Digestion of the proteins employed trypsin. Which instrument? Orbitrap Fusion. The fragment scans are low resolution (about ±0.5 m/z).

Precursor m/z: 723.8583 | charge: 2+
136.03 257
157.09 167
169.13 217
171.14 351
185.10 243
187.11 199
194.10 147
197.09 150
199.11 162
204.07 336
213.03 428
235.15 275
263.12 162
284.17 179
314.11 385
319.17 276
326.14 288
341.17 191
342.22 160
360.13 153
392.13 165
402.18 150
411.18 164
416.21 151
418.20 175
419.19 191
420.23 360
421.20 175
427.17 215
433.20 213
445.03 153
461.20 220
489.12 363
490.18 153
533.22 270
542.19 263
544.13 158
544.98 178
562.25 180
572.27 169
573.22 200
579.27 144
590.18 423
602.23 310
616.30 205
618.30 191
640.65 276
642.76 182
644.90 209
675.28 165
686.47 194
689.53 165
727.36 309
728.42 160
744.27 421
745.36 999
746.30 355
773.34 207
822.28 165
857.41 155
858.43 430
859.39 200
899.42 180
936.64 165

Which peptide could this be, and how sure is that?
TPDFELPDITNGK [0.99]

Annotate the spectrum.
171.14 = a2, 199.11 = b2, 204.07 = y2, 314.11 = b3, 402.18 = y4-17, 419.19 = y4, 433.20 = a4, 461.20 = b4, 562.25 = a5, 572.27 = b5-18, 590.18 = b5, 744.27 = y7, 857.41 = y8

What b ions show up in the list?
b2, b3, b4 and b5.